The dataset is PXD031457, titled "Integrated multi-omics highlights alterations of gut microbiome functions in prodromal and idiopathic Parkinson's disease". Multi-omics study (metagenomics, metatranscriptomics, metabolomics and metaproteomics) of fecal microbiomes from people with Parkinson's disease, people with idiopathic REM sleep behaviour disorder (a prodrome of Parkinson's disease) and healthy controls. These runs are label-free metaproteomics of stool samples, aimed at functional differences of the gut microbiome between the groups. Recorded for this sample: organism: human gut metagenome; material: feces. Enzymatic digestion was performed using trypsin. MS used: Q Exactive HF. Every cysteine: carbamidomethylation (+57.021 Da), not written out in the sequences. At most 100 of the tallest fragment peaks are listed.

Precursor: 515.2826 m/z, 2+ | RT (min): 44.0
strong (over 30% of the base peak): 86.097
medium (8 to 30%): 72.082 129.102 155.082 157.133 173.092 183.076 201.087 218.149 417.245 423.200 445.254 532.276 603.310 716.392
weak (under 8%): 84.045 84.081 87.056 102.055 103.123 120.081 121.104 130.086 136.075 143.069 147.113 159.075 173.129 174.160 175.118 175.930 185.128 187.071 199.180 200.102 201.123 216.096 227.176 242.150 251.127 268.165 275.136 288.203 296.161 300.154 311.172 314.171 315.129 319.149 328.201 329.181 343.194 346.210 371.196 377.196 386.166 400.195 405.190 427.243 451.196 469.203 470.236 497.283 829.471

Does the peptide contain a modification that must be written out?
No, nothing to report.

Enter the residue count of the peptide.
The peptide is 10 residues long.

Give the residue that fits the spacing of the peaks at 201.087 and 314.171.
The gap comes to 113.084. The residue that fits is leucine or isoleucine (L/I), residue mass 113.084.

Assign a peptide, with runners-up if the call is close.
EAILADAQAK
Chance of being right: 99%

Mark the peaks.
ion	m/z
Imm-E-H2O	84.045
Imm-K-NH3	84.081
Imm-L/I	86.097
a1	102.055
y1-H2O	129.102
y1-NH3	130.086
y1	147.113
internal AI-CO	157.133
internal AD-CO	159.075
a2	173.092
b2-H2O	183.076
internal AI	185.128
internal AD	187.071
internal IL-CO	199.180
internal AQ	200.102
b2	201.087
y2-NH3	201.123
y2	218.149
internal IL	227.176
b3-H2O	296.161
internal LAD	300.154
b3	314.171
internal DAQ	315.129
y3-H2O	328.201
y3-NH3	329.181
y3	346.210
internal LADA	371.196
internal ADAQ	386.166
y4	417.245
y5	532.276
y6	603.310
y7	716.392
y8	829.471

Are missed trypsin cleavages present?
No missed sites.